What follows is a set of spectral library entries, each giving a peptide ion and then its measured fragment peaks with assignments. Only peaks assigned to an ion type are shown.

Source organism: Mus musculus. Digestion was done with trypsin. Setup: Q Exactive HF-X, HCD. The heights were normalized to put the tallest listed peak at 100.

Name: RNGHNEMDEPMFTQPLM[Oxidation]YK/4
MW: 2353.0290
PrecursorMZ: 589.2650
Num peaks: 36
183.148 7 int PL-CO
201.105 7 int PM-CO
211.143 10 int PL
221.127 6 int FT-CO
227.101 7 int EP
229.101 9 int PM
230.112 10 int TQ
249.122 6 int FT
290.141 13 b5++
310.176 12 y2+
334.177 14 y5++
342.130 14 int DEP
354.662 29 b6++
358.180 20 int PLM[Oxidation]
393.210 8 y3-CH4SO+
420.179 7 b7++
457.209 13 y3+
465.232 18 b4+
469.184 8 b8-NH3++
477.695 74 b8++
533.207 8 b9-H2O++
533.702 8 b9-NH3++
542.217 100 b9++
570.292 7 y4+
579.277 11 b5+
581.733 8 b10-H2O++
582.230 8 b10-NH3++
603.350 48 y5-CH4SO+
656.262 25 b11++
667.348 99 y5+
708.316 16 b6+
778.384 21 y6-NH3+
839.360 19 b7+
896.453 12 y7+
954.385 15 b8+
1083.429 29 b9+
P(correct): 0.99